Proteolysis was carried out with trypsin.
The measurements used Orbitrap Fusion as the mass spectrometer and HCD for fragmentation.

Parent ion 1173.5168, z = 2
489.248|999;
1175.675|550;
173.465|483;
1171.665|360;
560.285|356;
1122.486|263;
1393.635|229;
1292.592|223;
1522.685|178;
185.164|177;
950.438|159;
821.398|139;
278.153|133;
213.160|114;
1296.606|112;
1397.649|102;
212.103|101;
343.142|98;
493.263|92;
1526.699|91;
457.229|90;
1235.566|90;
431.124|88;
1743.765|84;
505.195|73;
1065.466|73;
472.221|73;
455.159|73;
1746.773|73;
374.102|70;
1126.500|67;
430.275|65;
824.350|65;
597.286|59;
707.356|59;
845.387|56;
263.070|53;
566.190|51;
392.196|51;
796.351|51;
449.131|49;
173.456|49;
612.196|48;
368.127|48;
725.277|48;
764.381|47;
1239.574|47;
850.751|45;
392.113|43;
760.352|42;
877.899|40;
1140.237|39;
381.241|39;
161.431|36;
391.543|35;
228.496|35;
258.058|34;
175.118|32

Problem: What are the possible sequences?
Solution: VLEDM[+15.9949]GYETGLGDEGGFAPNMK (99%)

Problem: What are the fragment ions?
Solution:
489.25 y4
560.29 y5
1122.49 y11
1393.64 y14
1292.59 y13
1522.69 y15
185.16 a2
950.44 y9
821.40 y8
278.15 y2
213.16 b2
212.10 PN internal
343.14 PNM internal
457.23 b4
1235.57 y12
505.20 LEDM[+15.9949] internal
1065.47 y10
472.22 y4-NH3
374.10 EDM[+15.9949]-H2O internal
824.35 b7
597.29 b6-CH4SO
707.36 y6
263.07 DM[+15.9949] internal
392.20 y3
796.35 a7
449.13 EDM[+15.9949]G internal
368.13 M[+15.9949]GY internal
764.38 y7
392.11 EDM[+15.9949] internal
760.35 b7-CH4SO

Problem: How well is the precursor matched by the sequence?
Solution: Computed m/z 1173.5169, giving 0.0 ppm error.

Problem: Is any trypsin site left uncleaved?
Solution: No missed cleavages.

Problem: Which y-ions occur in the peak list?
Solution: y2, y3, y4, y5, y6, y7, y8, y9, y10, y11, y12, y13, y14 and y15.